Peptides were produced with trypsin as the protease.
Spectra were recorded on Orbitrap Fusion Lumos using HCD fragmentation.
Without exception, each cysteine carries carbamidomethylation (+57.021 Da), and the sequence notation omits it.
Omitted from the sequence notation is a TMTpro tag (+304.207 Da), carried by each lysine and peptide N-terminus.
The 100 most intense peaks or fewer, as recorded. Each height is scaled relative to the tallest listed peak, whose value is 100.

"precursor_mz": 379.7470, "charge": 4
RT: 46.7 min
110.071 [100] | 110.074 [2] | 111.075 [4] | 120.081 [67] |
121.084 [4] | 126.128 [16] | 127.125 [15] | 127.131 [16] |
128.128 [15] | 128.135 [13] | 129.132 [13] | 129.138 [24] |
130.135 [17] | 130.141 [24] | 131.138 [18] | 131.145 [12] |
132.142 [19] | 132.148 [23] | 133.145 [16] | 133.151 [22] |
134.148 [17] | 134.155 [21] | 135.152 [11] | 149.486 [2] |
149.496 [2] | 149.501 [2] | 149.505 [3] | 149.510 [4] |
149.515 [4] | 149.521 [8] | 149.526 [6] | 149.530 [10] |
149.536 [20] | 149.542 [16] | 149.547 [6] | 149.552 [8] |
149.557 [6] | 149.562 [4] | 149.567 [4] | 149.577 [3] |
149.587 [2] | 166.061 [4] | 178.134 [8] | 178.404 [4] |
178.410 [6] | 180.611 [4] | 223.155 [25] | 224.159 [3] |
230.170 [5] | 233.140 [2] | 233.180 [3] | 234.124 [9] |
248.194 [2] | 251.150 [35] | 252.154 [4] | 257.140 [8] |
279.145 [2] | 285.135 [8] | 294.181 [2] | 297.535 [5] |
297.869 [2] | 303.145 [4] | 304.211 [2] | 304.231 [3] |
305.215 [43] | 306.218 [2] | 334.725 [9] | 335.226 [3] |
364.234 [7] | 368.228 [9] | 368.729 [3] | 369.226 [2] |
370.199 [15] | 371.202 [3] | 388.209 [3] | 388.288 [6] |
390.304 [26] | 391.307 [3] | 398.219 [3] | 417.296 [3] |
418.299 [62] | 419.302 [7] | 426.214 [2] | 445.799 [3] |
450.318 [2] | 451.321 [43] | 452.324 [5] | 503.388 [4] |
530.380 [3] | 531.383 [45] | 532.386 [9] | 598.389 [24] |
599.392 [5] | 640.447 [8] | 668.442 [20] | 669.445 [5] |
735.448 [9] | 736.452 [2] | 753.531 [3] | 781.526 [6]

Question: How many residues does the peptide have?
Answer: Its length is 7 residues.

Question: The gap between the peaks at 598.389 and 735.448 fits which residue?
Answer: A residue mass of 137.059, that of histidine (H), matches the observed gap of 137.059.

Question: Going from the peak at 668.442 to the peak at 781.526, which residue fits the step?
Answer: Here the gap is 113.084, a match for leucine or isoleucine (L/I) with its residue mass of 113.084.

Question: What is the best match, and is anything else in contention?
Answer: LLHLHFK (confidence 99%)

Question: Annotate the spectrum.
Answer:
110.071  imm(H)
111.075  imm(H) M+1
120.081  imm(F)
121.084  imm(F) M+1
126.128  reporter ion
127.125  reporter ion
127.131  reporter ion
128.128  reporter ion
128.135  reporter ion
129.132  reporter ion
129.138  reporter ion
130.135  reporter ion
130.141  reporter ion
131.138  reporter ion
131.145  reporter ion
132.142  reporter ion
132.148  reporter ion
133.145  reporter ion
133.151  reporter ion
134.148  reporter ion
134.155  reporter ion
135.152  reporter ion
223.155  int(LH-28)
224.159  int(LH-28) M+1
251.150  int(LH)
252.154  int(LH) M+1
257.140  int(HF-28)
285.135  int(HF)
305.215  cleaved tag
306.218  cleaved tag M+1
334.725  b(3)^2+
335.226  b(3)^2+ M+1
364.234  int(LHL)
368.228  y(3)^2+
368.729  y(3)^2+ M+1
388.209  int(HLH)
390.304  a(1)
391.307  a(1) M+1
398.219  int(LHF)
418.299  b(1)
419.302  b(1) M+1
451.321  y(1)
452.324  y(1) M+1
503.388  a(2)
531.383  b(2)
532.386  b(2) M+1
598.389  y(2)
599.392  y(2) M+1
640.447  a(3)
668.442  b(3)
669.445  b(3) M+1
735.448  y(3)
736.452  y(3) M+1
753.531  a(4)
781.526  b(4)

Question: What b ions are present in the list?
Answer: b1, b2, b3 and b4.

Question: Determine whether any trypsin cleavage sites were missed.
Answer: It has none.

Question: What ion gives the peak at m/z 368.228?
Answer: Ion: y(3)^2+. m/z: 368.228. Corresponds to the last 3 residues (HFK), charge 2+.

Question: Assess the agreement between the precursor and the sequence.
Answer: That is an error of +0.4 ppm, since the calculated m/z is 379.7468.